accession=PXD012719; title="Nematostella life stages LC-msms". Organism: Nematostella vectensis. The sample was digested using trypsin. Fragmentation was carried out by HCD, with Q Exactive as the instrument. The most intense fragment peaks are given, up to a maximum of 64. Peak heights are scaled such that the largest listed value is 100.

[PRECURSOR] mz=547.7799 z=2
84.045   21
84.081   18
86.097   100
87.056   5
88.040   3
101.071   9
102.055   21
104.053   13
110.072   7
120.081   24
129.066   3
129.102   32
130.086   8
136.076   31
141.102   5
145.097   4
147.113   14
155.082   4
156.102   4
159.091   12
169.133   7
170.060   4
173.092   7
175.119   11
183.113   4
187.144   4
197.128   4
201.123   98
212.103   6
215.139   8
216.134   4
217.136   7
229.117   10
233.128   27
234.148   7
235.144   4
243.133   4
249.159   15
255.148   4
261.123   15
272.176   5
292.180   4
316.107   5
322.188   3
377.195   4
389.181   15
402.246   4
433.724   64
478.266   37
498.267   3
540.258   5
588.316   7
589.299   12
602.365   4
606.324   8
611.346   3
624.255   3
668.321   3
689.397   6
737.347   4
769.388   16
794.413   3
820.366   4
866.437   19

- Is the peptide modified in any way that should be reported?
  No.

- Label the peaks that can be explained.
  147.113 [y1], 478.266 [y4], 606.324 [y5], 769.388 [y6], 866.437 [y7], 433.724 [y7 2+], 229.117 [b2], 129.102 [y1-H2O], 130.086 [y1-NH3], 216.134 [y2-H2O], 588.316 [y5-H2O], 589.299 [y5-NH3], 88.040 [a1], 201.123 [a2], 233.128 [PY-CO internal], 261.123 [PY internal], 389.181 [PYQ internal], 84.045 [Q-NH3 immonium], 84.081 [K-NH3 immonium], 86.097 [L/I immonium], 101.071 [Q immonium], 120.081 [F immonium], 136.076 [Y immonium]

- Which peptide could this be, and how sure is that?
  DIPYQPFSK
Conf.: 0.99
Close rivals: nothing close